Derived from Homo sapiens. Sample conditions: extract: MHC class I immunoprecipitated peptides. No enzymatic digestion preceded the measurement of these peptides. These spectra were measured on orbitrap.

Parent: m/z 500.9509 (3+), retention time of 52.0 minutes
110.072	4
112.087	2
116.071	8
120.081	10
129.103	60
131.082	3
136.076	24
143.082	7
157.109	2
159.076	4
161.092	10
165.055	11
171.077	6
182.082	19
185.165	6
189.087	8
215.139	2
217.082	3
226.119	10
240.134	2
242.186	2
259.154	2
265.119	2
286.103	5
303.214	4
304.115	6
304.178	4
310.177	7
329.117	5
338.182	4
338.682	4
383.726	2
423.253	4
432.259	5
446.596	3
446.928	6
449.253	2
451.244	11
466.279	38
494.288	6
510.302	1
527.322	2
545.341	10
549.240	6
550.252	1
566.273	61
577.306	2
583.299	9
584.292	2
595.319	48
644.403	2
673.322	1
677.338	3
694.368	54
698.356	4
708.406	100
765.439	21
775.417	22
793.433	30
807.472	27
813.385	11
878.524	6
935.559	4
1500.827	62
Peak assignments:
- 182.082: y1
- 338.182: y2
- 466.279: y3
- 595.319: y4
- 708.406: y5
- 807.472: y6
- 935.559: y7
- 304.178: b2
- 451.244: b3
- 566.273: b4
- 694.368: b5
- 793.433: b6
- 449.253: y3-NH3
- 577.306: y4-H2O
- 549.240: b4-NH3
- 677.338: b5-NH3
- 338.682: b5-H2O++
- 775.417: b6-H2O
- 423.253: a3
- 765.439: a6
- 1500.827: precursor
- 112.087: immonium R-NH3
- 120.081: immonium F
- 136.076: immonium Y
Peptide: RFFDKVIEKRY [99%]
Mass error: +4.0 ppm
Explained intensity: 69%
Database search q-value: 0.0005
Taxon: Homo sapiens
Observed mass: 1499.831 Da
Order not shown by the fragments: R1-F2